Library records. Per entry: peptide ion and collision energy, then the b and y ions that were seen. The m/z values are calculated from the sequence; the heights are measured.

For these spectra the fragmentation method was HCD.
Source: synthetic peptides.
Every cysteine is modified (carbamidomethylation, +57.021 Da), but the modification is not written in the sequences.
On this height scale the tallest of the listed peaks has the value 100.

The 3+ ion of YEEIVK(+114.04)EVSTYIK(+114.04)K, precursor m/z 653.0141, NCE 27
<pre>
    (147.113 27) (y1)
    (293.113 66) (b2)
    (389.251 28) (y2)
    (422.156 40) (b3)
    (502.335 23) (y3)
    (535.240 24) (b4)
    (552.782 14) (b8 2+)
    (634.308 20) (b5)
    (662.367 39) (y9 2+)
    (665.398 34) (y4)
    (711.901 34) (y10 2+)
    (766.446 41) (y5)
    (768.443 32) (y11 2+)
    (832.965 48) (y12 2+)
    (853.478 100) (y6)
    (876.446 11) (b6)
    (897.486 13) (y13 2+)
    (952.546 26) (y7)
    (1005.489 13) (b7)
    (1081.589 28) (y8)
    (1104.557 18) (b8)
</pre>

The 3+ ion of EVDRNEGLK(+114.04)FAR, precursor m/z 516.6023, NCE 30
<pre>
    (175.119 20) (y1)
    (229.118 18) (b2)
    (246.156 16) (y2)
    (318.185 16) (y4 2+)
    (374.727 12) (y5 2+)
    (393.224 86) (y3)
    (403.238 5) (y6 2+)
    (457.222 3) (b8 2+)
    (500.246 5) (b4)
    (602.831 13) (y9 2+)
    (614.289 6) (b5)
    (635.362 66) (y4)
    (651.826 14) (b10 2+)
    (660.344 100) (y10 2+)
    (709.879 15) (y11 2+)
    (743.332 9) (b6)
    (748.446 15) (y5)
    (800.353 25) (b7)
    (805.468 32) (y6)
    (913.437 18) (b8)
    (934.510 6) (y7)
</pre>

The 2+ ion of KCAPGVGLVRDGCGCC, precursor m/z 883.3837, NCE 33
<pre>
    (179.048 13) (y1)
    (289.133 19) (b2)
    (339.079 5) (y2)
    (360.170 26) (b3)
    (396.101 3) (y3)
    (457.223 2) (b4)
    (514.244 1) (b5)
    (556.131 1) (y4)
    (613.153 3) (y5)
    (613.313 3) (b6)
    (703.802 15) (y13 2+)
    (728.180 2) (y6)
    (739.321 3) (y14 2+)
    (783.418 1) (b8)
    (882.487 1) (b9)
    (884.281 11) (y7)
    (983.349 10) (y8)
    (1038.588 2) (b10)
    (1096.433 7) (y9)
    (1153.455 44) (y10)
    (1252.523 8) (y11)
    (1309.545 19) (y12)
    (1406.597 100) (y13)
    (1477.635 32) (y14)
    (1637.665 18) (y15)
</pre>

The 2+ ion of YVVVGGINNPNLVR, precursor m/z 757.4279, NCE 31
<pre>
    (175.119 16) (y1)
    (263.139 86) (b2)
    (274.187 4) (y2)
    (362.207 50) (b3)
    (461.276 5) (b4)
    (527.294 4) (y10 2+)
    (576.828 7) (y11 2+)
    (598.367 24) (y5)
    (712.410 11) (y6)
    (826.453 28) (y7)
    (939.537 7) (y8)
    (996.559 26) (y9)
    (1053.580 100) (y10)
    (1152.648 48) (y11)
    (1251.717 23) (y12)
</pre>

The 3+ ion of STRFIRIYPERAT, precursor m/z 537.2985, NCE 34
<pre>
    (381.224 50) (b6 2+)
    (519.298 50) (b8 2+)
    (573.299 100) (y5)
    (632.346 50) (b10 2+)
    (633.354 50) (y10 2+)
    (736.362 17) (y6)
</pre>

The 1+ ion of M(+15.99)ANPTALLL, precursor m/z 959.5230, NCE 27
<pre>
    (219.080 34) (b2)
    (245.186 2) (y2)
    (333.123 41) (b3)
    (430.175 3) (b4)
    (531.223 18) (b5)
    (602.260 46) (b6)
    (627.408 64) (y6)
    (715.344 100) (b7)
    (741.451 5) (y7)
    (828.428 55) (b8)
</pre>

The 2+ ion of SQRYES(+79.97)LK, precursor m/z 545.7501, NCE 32
<pre>
    (147.113 100) (y1)
    (216.098 10) (b2)
    (260.197 21) (y2)
    (372.199 14) (b3)
    (427.195 3) (y3)
    (535.262 13) (b4)
    (664.305 31) (b5)
</pre>